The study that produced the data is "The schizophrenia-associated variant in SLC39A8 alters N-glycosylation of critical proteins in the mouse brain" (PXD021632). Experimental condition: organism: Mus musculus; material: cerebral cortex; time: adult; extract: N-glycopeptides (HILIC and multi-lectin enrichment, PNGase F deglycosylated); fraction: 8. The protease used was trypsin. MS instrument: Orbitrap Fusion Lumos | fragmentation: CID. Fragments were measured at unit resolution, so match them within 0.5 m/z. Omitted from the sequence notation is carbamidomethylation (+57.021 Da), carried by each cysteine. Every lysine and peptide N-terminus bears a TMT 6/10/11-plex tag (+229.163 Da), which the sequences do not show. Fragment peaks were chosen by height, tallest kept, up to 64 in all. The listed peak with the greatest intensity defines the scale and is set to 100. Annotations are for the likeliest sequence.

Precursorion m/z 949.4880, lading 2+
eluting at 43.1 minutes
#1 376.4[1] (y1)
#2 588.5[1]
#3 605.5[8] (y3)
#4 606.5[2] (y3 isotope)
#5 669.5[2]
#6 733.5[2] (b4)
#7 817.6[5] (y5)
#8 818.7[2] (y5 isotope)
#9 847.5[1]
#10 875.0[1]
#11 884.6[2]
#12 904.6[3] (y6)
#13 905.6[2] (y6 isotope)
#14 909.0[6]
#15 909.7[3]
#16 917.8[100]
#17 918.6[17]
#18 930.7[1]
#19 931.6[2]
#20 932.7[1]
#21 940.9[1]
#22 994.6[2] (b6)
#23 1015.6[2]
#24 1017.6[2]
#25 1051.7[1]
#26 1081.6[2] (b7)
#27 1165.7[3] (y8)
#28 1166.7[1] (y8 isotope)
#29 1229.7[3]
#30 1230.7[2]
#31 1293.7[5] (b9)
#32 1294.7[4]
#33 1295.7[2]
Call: QM(+15.99)VENFSPN(+0.98)QTK (confidence 0.98)
Modifications: oxidation on M2 and deamidation on N9 | Chemical formula: C76[13C]8H134N18[15N]2O27S | Calculated mass: 1896.9657 Da | Cleavages seen: 5 of 11 | Residues the ladder does not order: Q1-E4, N5-F6, P8-N9, Q10-T11